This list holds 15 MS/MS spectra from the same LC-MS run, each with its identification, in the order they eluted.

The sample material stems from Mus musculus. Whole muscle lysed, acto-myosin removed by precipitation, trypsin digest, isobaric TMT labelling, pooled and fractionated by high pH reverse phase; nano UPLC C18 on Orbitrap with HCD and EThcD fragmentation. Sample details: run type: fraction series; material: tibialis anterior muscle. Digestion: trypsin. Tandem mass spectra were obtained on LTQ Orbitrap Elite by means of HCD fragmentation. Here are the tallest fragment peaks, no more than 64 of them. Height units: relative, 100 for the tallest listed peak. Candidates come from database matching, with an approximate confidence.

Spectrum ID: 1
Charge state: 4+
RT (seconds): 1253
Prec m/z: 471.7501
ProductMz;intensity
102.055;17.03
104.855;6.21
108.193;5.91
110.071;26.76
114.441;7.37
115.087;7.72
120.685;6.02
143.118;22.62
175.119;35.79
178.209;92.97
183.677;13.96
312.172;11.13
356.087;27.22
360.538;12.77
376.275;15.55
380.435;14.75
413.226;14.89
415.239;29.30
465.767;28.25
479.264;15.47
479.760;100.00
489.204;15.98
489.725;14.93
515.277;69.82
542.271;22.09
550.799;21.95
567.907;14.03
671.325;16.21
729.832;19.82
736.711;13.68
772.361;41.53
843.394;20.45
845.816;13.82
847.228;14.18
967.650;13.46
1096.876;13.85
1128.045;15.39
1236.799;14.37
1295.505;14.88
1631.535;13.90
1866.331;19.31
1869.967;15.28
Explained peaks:
175.119	y1
312.172	y2
413.226	y3
542.271	y4
415.239	b5 2+
479.760	b6 2+
515.277	b7 2+
550.799	b8 2+
102.055	E immonium
110.071	H immonium
Top candidate: [TMT6plex]-RVSEQEAALEETHR
Confidence: 0.99
Other contenders: none found
Molecular formula: C75[13C]4H131N24[15N]O28
Mass error: +0.7 ppm
Neutral mass: 1882.971 Da
Residues the ladder does not order: R1-Q5, L9-E10

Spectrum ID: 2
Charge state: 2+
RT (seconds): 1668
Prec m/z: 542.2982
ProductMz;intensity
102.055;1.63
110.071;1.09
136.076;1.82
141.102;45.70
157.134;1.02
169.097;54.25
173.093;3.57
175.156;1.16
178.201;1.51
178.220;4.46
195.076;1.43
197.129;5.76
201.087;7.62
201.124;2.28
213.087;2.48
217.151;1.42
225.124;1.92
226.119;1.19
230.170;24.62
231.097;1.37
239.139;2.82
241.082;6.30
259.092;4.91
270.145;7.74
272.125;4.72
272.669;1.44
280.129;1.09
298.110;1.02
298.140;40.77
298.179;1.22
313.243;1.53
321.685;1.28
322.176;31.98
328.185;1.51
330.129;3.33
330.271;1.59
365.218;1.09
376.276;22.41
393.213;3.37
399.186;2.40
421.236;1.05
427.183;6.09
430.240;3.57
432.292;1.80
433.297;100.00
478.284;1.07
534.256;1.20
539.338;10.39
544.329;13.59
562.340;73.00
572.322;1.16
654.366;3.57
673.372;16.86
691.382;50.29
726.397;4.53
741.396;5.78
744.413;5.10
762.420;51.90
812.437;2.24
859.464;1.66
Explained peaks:
376.276	y1
539.338	y2
231.097	b2
213.087	b2-H2O
102.055	a1
136.076	Y immonium
230.170	intact tag
Top candidate: [Acetyl]-STSLNYK[TMT6plex]
Confidence: 0.90
Other contenders: none found
Molecular formula: C45[13C]4H79N10[15N]O16
Mass error: +0.7 ppm
Neutral mass: 1082.582 Da
Residues the ladder does not order: S1-T2, S3-N5

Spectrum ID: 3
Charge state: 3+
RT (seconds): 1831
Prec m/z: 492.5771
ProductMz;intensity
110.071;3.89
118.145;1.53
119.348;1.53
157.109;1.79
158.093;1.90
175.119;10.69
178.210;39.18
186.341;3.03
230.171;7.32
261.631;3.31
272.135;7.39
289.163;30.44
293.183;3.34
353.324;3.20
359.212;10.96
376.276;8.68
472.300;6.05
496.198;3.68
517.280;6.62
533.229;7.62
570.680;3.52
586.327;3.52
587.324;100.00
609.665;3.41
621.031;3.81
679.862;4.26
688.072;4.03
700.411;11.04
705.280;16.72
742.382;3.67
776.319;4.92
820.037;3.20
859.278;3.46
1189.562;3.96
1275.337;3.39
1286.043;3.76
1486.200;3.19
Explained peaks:
175.119	y1
289.163	y2
533.229	y4
705.280	y6
776.319	y7
359.212	b1
472.300	b2
587.324	b3
700.411	b4
157.109	y1-H2O
158.093	y1-NH3
272.135	y2-NH3
230.171	intact tag
Top candidate: [TMT6plex]-ELDIAGDEDNR
Confidence: 0.99
Other contenders: none found
Molecular formula: C57[13C]4H99N16[15N]O25
Mass error: -0.5 ppm
Neutral mass: 1474.709 Da
Residues the ladder does not order: G6-D7, E8-D9

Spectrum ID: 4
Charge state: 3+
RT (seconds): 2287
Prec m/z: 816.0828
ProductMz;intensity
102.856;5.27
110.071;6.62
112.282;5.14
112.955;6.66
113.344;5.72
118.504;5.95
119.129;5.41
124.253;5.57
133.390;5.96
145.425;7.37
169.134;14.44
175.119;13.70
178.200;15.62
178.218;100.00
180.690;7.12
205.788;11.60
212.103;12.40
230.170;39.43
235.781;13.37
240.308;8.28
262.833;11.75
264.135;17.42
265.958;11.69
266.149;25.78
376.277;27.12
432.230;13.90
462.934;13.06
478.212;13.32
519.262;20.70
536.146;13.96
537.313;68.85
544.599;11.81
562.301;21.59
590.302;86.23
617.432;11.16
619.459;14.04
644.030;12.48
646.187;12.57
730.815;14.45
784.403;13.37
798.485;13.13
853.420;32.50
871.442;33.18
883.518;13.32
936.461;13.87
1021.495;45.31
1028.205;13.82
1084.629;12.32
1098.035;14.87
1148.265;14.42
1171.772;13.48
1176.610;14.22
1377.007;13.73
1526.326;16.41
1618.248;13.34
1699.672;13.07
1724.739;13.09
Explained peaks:
175.119	y1
537.313	y5
1021.495	y9
432.230	b2
519.262	b3
590.302	b4
784.403	b6
871.442	b7
853.420	b7-H2O
562.301	a4
266.149	int. APP
230.170	intact tag
Top candidate: [TMT6plex]-SDSAPPSPVSATVPEEEPPAPR
Confidence: 0.90
Other contenders: none found
Molecular formula: C103[13C]4H169N26[15N]O38
Mass error: +1.6 ppm
Neutral mass: 2445.227 Da
Residues the ladder does not order: S1-D2, P8-V13, P14-E17, P18-P21

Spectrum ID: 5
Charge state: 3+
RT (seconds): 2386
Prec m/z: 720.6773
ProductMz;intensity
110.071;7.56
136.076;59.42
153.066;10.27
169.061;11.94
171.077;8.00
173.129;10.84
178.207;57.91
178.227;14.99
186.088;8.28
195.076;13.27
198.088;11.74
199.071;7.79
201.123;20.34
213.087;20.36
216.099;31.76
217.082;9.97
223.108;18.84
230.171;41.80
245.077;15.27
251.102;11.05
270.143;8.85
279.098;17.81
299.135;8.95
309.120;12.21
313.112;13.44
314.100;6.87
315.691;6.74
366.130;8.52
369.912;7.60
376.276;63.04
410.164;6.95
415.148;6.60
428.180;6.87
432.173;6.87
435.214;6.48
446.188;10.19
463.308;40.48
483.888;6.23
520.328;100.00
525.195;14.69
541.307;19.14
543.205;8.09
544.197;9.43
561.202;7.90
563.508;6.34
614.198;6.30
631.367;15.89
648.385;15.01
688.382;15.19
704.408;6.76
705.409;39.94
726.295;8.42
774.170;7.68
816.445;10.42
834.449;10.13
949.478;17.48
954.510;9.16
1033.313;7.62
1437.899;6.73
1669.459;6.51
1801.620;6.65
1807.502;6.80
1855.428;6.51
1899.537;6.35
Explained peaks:
376.276	y1
463.308	y2
520.328	y3
648.385	y4
705.409	y5
834.449	y6
949.478	y7
446.188	b4
315.691	y4-H2O 2+
688.382	y5-NH3
816.445	y6-H2O
213.087	b2-H2O
428.180	b4-H2O
543.205	b5-H2O
173.129	int. LS-CO
186.088	int. GQ
198.088	int. TN-H2O
199.071	int. TD-H2O
201.123	int. LS
216.099	int. TN
217.082	int. TD
223.108	int. SY-CO
245.077	int. DE
251.102	int. SY
279.098	int. YD
366.130	int. SYD
432.173	int. TNTD
136.076	Y immonium
230.171	intact tag
Top candidate: [Acetyl]-STNTDLSLSSYDEGQGSK[TMT6plex]
Confidence: 0.90
Other contenders: none found
Molecular formula: C86[13C]4H143N22[15N]O38
Mass error: +1.5 ppm
Neutral mass: 2159.010 Da
Residues the ladder does not order: S1-T4, D5-Y11

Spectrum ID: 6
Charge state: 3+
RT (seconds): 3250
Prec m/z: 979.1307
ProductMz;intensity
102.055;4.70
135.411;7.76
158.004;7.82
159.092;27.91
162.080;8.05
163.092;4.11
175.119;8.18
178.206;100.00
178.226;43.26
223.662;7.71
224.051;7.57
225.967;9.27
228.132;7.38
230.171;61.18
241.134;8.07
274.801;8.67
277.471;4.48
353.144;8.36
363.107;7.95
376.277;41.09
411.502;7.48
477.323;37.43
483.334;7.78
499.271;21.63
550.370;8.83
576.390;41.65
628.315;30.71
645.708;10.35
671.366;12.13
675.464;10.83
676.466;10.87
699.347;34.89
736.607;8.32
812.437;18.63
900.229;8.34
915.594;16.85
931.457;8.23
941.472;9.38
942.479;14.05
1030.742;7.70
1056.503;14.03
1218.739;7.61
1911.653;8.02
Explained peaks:
376.277	y1
477.323	y2
576.390	y3
675.464	y4
499.271	b3
628.315	b4
699.347	b5
812.437	b6
941.472	b7
1056.503	b8
102.055	E immonium
159.092	W immonium
230.171	intact tag
Top candidate: [TMT6plex]-GPDEAIEDGEEGSEDDAEWVVTK[TMT6plex]
Confidence: 0.90
Other contenders: none found
Molecular formula: C119[13C]8H193N27[15N]2O50
Mass error: +1.4 ppm
Neutral mass: 2934.370 Da
Residues the ladder does not order: G1-D3, G9-W19

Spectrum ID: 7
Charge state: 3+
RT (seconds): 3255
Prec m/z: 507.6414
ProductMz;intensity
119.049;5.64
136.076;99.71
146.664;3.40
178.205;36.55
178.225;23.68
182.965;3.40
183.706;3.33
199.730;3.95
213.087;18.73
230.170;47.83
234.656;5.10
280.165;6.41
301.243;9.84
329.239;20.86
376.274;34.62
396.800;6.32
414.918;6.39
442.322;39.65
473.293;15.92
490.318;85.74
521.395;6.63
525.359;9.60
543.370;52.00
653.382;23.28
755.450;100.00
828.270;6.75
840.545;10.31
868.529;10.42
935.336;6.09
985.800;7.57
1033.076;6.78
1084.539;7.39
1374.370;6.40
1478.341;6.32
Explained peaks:
376.274	y1
490.318	y2
653.382	y3
329.239	b1
442.322	b2
543.370	b3
755.450	b5
868.529	b6
473.293	y2-NH3
525.359	b3-H2O
301.243	a1
213.087	int. PD
136.076	Y immonium
230.170	intact tag
Top candidate: [TMT6plex]-VLTPDLYNK[TMT6plex]
Confidence: 0.99
Other contenders: none found
Molecular formula: C65[13C]8H119N13[15N]2O19
Mass error: +0.5 ppm
Neutral mass: 1519.902 Da
Residues the ladder does not order: P4-D5

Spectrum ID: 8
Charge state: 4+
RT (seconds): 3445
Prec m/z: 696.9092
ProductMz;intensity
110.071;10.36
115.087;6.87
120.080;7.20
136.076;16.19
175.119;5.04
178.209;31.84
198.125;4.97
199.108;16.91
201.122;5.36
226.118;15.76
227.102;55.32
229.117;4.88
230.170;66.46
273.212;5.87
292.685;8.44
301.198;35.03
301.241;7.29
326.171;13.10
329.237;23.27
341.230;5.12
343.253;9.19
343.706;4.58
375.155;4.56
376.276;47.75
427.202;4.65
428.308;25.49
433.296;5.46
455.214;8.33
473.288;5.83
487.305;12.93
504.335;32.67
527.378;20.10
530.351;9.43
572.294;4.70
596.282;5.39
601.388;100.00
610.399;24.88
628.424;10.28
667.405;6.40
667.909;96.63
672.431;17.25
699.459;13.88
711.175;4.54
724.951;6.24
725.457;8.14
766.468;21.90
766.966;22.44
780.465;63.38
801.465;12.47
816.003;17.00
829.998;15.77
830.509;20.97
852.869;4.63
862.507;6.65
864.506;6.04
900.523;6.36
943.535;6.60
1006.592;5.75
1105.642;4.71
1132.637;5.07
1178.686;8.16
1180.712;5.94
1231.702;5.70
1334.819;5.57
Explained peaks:
376.276	y1
504.335	y2
601.388	y3
301.198	y3 2+
672.431	y4
801.465	y5
329.237	b1
428.308	b2
527.378	b3
628.424	b4
699.459	b5
610.399	b7 2+
1334.819	b8
667.909	b8 2+
780.465	b10 2+
829.998	b11 2+
487.305	y2-NH3
292.685	y3-NH3 2+
1132.637	b17-NH3 2+
301.241	a1
198.125	int. PQ-CO
199.108	int. PE-CO
201.122	int. VT
226.118	int. PQ
227.102	int. PE
229.117	int. EV
326.171	int. VPE
455.214	int. PEVE
136.076	Y immonium
230.170	intact tag
Top candidate: [TMT6plex]-VVVTAYK[TMT6plex]DPQVPEVEAPQK[TMT6plex]
Confidence: 0.99
Other contenders: none found
Molecular formula: C119[13C]12H213N26[15N]3O36
Mass error: +1.3 ppm
Neutral mass: 2783.608 Da
Residues the ladder does not order: Y6-K7, P9-Q10, P12-V14

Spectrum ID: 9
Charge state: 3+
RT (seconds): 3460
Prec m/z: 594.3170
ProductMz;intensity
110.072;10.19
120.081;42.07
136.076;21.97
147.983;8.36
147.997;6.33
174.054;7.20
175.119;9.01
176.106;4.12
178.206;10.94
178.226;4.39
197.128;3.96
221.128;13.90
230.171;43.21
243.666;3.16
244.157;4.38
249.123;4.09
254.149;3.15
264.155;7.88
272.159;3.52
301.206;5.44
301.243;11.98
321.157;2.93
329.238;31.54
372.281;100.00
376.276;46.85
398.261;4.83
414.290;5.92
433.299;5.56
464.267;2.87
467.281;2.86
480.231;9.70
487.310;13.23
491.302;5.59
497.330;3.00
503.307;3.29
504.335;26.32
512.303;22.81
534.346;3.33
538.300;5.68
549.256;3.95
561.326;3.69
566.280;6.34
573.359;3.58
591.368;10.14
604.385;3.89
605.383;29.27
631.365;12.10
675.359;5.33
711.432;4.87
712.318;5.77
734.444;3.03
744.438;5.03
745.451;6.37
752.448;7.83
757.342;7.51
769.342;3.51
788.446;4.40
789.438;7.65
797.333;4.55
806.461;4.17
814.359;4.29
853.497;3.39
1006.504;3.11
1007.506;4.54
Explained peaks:
175.119	y1
538.300	y4
675.359	y5
788.446	y6
1006.504	y8
301.206	b1
414.290	b2
561.326	b3
321.157	y2-NH3
497.330	b3-CH4SO
110.072	H immonium
136.076	Y immonium
230.171	intact tag
Top candidate: [TMT6plex]-AIM[Oxidation]VDSMLHTVYR
Confidence: 0.90
Other contenders: none found
Molecular formula: C75[13C]4H130N19[15N]O22S2
Mass error: +4.3 ppm
Neutral mass: 1779.929 Da
Residues the ladder does not order: V4-D5, S6-M7, T10-Y12

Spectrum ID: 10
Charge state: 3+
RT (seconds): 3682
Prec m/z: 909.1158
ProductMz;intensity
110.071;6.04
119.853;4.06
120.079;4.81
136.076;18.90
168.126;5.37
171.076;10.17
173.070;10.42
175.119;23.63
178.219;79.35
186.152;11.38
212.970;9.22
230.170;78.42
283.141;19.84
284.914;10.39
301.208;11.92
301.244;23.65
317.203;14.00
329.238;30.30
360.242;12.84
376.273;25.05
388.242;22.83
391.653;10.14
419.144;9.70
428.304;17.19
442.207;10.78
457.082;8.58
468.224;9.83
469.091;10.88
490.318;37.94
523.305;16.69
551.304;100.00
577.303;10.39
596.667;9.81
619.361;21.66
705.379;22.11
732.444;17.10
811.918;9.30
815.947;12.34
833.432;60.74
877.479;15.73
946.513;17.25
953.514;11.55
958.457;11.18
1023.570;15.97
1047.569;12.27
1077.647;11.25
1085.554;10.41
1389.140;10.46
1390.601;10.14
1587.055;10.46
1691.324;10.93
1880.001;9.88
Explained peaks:
376.273	y1
490.318	y3
619.361	y4
732.444	y5
1023.570	y8
317.203	b1
388.242	b2
551.304	b3
705.379	b5
833.432	b6
946.513	b7
1047.569	b8
360.242	a2
523.305	a3
283.141	int. PGQ
120.079	F immonium
136.076	Y immonium
230.170	intact tag
Top candidate: [TMT6plex]-SAYPGQITSNM[Oxidation]FC[Carbamidomethyl]AGYLEGGK[TMT6plex]
Confidence: 0.99
Other contenders: none found
Molecular formula: C114[13C]8H187N27[15N]2O37S2
Mass error: -1.4 ppm
Neutral mass: 2724.326 Da
Residues the ladder does not order: P4-G5, S9-C13, A14-Y16

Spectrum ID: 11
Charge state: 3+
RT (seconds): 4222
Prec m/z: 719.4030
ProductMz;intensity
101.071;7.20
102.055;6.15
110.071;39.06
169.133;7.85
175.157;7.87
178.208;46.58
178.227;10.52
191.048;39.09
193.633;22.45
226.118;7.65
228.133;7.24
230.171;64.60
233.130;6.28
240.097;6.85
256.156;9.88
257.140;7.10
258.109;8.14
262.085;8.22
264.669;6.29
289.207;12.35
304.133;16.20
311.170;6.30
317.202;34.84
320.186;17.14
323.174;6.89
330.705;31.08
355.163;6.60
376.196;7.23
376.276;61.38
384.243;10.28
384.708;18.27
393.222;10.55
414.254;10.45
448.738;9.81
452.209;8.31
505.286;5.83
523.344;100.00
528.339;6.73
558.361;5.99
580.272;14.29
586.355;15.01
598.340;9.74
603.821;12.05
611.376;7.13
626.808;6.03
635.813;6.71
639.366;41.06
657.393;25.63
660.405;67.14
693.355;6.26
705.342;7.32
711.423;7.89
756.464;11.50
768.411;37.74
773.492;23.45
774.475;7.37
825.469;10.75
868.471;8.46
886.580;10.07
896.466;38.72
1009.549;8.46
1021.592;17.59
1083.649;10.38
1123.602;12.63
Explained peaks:
376.276	y1
523.344	y2
660.405	y3
330.705	y3 2+
773.492	y4
886.580	y5
317.202	b1
414.254	b2
639.366	b4
768.411	b5
896.466	b6
1009.549	b7
1123.602	b8
756.464	y4-NH3
1083.649	y7-CH4SO
289.207	a1
868.471	a6
226.118	int. PQ
228.133	int. IN
240.097	int. QE-H2O
258.109	int. QE
262.085	int. NM[Oxidation]
323.174	int. PPQ
355.163	int. PQE
580.272	int. PPQEQ
693.355	int. PPQEQI
101.071	Q immonium
102.055	E immonium
110.071	H immonium
230.171	intact tag
Top candidate: [TMT6plex]-SPPQEQINM[Oxidation]LLHFK[TMT6plex]
Confidence: 0.99
Other contenders: none found
Molecular formula: C92[13C]8H160N22[15N]2O26S
Mass error: +0.3 ppm
Neutral mass: 2155.187 Da
Residues the ladder does not order: P3-Q4

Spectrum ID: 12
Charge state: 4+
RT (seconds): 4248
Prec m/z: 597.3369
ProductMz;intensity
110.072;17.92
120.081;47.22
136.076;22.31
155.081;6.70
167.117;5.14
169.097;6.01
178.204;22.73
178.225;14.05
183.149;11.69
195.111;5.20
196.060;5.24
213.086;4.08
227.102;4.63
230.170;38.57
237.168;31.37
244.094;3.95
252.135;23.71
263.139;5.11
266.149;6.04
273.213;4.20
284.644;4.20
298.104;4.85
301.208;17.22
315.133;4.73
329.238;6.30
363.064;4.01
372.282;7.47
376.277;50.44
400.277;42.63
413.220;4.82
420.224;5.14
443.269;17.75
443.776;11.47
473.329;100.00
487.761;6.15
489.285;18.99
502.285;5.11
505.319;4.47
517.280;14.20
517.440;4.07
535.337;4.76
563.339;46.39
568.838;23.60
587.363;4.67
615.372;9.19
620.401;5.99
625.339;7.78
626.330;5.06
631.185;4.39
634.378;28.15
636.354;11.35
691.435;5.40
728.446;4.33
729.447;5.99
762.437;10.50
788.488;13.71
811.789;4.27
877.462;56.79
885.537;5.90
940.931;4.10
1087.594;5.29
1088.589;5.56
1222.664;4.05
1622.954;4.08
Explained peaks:
376.277	y1
473.329	y2
237.168	y2 2+
620.401	y3
691.435	y4
788.488	y5
885.537	y6
443.269	y6 2+
568.838	y9 2+
301.208	b1
400.277	b2
563.339	b3
634.378	b4
762.437	b5
877.462	b6
1087.594	b8
273.213	a1
372.282	a2
155.081	int. PG
169.097	int. PA
213.086	int. DP
244.094	int. QD
252.135	int. PPG
263.139	int. VY
266.149	int. PPA
315.133	int. AQD
413.220	int. PPAF
420.224	int. PGPPA
517.280	int. PPGPPA
625.339	int. PLYPPG
120.081	F immonium
136.076	Y immonium
230.170	intact tag
1088.589	b8 M+1
Top candidate: [TMT6plex]-AVYAQDPLYPPGPPAFPK[TMT6plex]
Confidence: 0.99
Other contenders: none found
Molecular formula: C110[13C]8H174N22[15N]2O28
Mass error: +1.9 ppm
Neutral mass: 2385.318 Da
Residues the ladder does not order: P7-L8, P10-G12

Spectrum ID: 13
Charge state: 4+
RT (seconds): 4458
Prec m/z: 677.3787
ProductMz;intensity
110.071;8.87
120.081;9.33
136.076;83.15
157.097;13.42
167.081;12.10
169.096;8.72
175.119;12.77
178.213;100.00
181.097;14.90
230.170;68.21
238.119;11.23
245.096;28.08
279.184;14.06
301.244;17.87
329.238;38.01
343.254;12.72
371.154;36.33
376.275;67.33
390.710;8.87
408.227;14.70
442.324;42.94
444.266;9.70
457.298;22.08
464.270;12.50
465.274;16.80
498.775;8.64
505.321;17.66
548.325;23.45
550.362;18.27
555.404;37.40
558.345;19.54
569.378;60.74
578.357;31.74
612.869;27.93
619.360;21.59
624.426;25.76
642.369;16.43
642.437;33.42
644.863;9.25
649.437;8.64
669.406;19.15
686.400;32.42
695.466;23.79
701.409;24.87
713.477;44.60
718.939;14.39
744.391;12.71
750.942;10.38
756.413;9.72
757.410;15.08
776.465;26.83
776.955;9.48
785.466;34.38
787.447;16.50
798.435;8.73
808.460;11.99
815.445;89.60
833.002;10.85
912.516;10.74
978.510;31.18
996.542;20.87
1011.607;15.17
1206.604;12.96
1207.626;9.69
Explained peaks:
376.275	y1
548.325	y3
619.360	y4
644.863	y10 2+
701.409	y11 2+
750.942	y12 2+
808.460	y13 2+
343.254	b1
457.298	b2
558.345	b3
686.400	b4
815.445	b5
978.510	b6
1011.607	y8-CH4SO
612.869	y10-CH4SO 2+
669.406	y11-CH4SO 2+
718.939	y12-CH4SO 2+
787.447	a5
136.076	Y immonium
230.170	intact tag
Top candidate: [TMT6plex]-INTQEYLDVLGRPM[Oxidation]VLAGDK[TMT6plex]
Confidence: 0.99
Other contenders: none found
Molecular formula: C114[13C]8H202N28[15N]2O36S
Mass error: +1.1 ppm
Neutral mass: 2705.486 Da
Residues the ladder does not order: G11-L16, G18-D19

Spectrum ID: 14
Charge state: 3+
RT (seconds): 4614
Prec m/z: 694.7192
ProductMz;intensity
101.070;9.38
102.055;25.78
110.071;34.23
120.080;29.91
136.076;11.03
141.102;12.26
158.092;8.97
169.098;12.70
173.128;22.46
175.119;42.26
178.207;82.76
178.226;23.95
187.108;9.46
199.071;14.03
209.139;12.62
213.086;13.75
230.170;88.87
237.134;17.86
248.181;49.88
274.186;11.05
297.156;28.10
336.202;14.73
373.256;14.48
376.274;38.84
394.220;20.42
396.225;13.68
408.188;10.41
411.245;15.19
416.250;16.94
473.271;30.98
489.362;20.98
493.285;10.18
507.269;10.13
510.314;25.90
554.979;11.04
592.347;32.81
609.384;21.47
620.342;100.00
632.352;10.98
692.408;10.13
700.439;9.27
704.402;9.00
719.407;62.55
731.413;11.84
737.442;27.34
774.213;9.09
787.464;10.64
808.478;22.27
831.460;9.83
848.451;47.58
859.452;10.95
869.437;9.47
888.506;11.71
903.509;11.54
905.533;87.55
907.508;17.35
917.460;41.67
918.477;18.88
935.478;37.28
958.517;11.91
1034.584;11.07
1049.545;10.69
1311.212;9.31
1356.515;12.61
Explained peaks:
175.119	y1
274.186	y2
411.245	y3
510.314	y4
609.384	y5
737.442	y6
808.478	y7
905.533	y8
1034.584	y9
416.250	b1
473.271	b2
620.342	b3
719.407	b4
848.451	b5
935.478	b6
158.092	y1-NH3
394.220	y3-NH3
493.285	y4-NH3
888.506	y8-NH3
592.347	a3
141.102	int. PA-CO
169.098	int. PA
209.139	int. VH-CO
237.134	int. VH
297.156	int. PAQ
336.202	int. VVH
396.225	int. PAQV
632.352	int. PAQVVH
101.070	Q immonium
102.055	E immonium
110.071	H immonium
120.080	F immonium
230.170	intact tag
Top candidate: [TMT6plex]-WGFVESLEPAQVVHVR
Confidence: 0.99
Other contenders: none found
Molecular formula: C94[13C]4H149N24[15N]O25
Mass error: +4.6 ppm
Neutral mass: 2081.136 Da
Residues the ladder does not order: none

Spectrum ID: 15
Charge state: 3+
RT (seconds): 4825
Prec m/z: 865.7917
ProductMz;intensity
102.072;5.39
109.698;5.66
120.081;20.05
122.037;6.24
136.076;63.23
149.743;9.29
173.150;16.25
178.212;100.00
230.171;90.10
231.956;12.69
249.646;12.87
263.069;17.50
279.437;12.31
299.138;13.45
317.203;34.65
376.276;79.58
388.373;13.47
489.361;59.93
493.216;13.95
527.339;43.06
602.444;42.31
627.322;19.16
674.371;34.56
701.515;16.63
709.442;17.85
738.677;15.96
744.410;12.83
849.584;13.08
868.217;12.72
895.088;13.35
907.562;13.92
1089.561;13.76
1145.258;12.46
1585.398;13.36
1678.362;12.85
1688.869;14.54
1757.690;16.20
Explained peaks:
376.276	y1
489.361	y2
602.444	y3
701.515	y4
317.203	b1
527.339	b3
674.371	b4
709.442	b5-CH4SO
263.069	int. M[Oxidation]D
120.081	F immonium
136.076	Y immonium
230.171	intact tag
Top candidate: [TMT6plex]-SPLM[Oxidation]VNSNYYAM[Oxidation]DFVLIK[TMT6plex]
Confidence: 0.90
Other contenders: none found
Molecular formula: C113[13C]8H189N23[15N]2O33S2
Mass error: +0.1 ppm
Neutral mass: 2594.353 Da
Residues the ladder does not order: P2-L3, V5-F14